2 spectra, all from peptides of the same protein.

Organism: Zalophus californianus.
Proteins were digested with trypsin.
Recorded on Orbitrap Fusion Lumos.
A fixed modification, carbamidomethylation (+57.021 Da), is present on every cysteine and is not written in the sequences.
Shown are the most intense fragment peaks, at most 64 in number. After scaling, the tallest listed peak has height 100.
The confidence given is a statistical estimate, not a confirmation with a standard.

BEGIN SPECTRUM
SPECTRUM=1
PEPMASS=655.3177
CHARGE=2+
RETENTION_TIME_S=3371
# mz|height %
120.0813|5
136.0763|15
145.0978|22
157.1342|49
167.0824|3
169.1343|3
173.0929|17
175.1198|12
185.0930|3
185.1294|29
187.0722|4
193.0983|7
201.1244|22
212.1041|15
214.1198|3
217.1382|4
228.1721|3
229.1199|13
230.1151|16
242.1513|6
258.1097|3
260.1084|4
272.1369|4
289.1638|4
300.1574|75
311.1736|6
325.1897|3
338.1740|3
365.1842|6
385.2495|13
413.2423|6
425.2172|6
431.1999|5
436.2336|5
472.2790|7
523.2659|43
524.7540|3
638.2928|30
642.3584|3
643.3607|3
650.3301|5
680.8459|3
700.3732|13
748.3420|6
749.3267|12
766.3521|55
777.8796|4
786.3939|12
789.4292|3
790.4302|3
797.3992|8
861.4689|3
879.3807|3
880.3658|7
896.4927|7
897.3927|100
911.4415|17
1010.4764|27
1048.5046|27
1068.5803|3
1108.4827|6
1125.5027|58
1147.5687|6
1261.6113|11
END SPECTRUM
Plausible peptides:
1) ALDIMQDSFNR (99%)
Peak identities: {"120.0813": "imm F", "157.1342": "a2", "175.1198": "y1", "185.1294": "b2", "201.1244": "int. LD-28", "229.1199": "int. LD", "260.1084": "int. MQ", "272.1369": "y2-17", "289.1638": "y2", "300.1574": "b3", "385.2495": "a4", "413.2423": "b4", "436.2336": "y3", "523.2659": "y4", "638.2928": "y5", "748.3420": "y6-18", "749.3267": "y6-17", "766.3521": "y6", "879.3807": "y7-18", "880.3658": "y7-17", "897.3927": "y7", "1010.4764": "y8", "1108.4827": "y9-17", "1125.5027": "y9"}

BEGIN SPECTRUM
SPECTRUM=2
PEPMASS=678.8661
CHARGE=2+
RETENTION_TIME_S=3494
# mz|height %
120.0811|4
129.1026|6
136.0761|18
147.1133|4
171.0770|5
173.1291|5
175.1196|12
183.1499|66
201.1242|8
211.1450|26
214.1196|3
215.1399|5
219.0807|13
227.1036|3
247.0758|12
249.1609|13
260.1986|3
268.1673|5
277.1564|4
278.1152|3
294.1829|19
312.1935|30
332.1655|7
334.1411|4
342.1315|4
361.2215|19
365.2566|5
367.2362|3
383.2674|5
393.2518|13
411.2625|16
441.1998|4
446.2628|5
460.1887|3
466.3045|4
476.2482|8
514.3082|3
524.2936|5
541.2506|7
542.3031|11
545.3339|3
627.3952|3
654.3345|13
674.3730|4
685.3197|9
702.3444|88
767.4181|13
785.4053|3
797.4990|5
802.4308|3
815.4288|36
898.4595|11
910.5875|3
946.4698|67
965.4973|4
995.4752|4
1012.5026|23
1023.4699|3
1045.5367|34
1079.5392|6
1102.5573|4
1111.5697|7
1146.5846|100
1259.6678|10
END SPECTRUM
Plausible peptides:
1) PITVMIPEDVSR (99%)
Peak identities: {"173.1291": "int. TV-28", "175.1196": "y1", "183.1499": "a2", "201.1242": "int. TV", "211.1450": "b2", "215.1399": "int. IT", "227.1036": "int. PE", "294.1829": "b3-18", "312.1935": "b3", "332.1655": "int. TVM", "342.1315": "int. PED", "361.2215": "y3", "383.2674": "a4", "393.2518": "b4-18", "411.2625": "b4", "441.1998": "int. PEDV", "476.2482": "y4", "514.3082": "a5", "524.2936": "b5-18", "542.3031": "b5", "685.3197": "y6-17", "702.3444": "y6", "815.4288": "y7", "946.4698": "y8", "1045.5367": "y9", "1146.5846": "y10", "1259.6678": "y11"}

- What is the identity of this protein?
  Clusterin (CLU, A0A6J2DAG9).

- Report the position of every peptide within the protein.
  ALDIMQDSFNR (171-181), PITVMIPEDVSR (409-420).

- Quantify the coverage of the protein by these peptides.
  Out of 444 residues, 23; that is 5%.